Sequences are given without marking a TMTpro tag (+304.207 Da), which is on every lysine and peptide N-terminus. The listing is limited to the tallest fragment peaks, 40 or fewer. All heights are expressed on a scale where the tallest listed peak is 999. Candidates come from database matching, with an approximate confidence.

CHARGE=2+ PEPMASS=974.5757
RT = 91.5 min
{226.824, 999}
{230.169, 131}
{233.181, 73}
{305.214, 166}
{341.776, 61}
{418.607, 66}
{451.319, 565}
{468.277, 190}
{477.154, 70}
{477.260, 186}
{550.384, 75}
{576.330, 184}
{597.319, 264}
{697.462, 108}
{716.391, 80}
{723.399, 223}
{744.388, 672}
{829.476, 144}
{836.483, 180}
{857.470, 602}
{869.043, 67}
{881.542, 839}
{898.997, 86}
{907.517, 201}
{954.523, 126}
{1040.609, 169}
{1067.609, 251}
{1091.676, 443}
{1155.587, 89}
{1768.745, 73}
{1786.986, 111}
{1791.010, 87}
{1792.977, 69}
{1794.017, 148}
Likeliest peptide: YEFLPIPSFVK (prob. 0.99)
Elemental formula: C84[13C]14H148N14[15N]4O22
Calculated mass: 1947.1367 Da
Share of listed intensity explained: 58%
Cleavages seen: 9 of 10
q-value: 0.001
From protein: Peptidase T (pepT, Q6MJ83)
Protein positions: 390-400
Peaks accounted for: 881.542 y5 | 744.388 b3 | 857.470 b4 | 451.319 y1 | 1091.676 y7 | 597.319 b2 | 1067.609 b6 | 468.277 b1 | 305.214 whole tag | 829.476 a4 | 954.523 b5 | 697.462 y3 | 716.391 a3 | 550.384 y2
Further peaks fit a co-eluting peptide: GDVFIAPFTLMK [z=2] - 477.260 b2 | 576.330 b3 | 723.399 b4 | 836.483 b5 | 907.517 b6 | 1040.609 y6

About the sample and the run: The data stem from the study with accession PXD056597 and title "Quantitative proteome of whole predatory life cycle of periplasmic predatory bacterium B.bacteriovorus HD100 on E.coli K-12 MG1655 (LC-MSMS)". Species sampled: Bdellovibrio bacteriovorus HD100. Sample details: strain: HD100 and K-12 MG1655; material: cell pellet; genotype: wild type; medium: Ca/HEPES buffer. The digest was prepared with trypsin. Spectra from Orbitrap Fusion Lumos.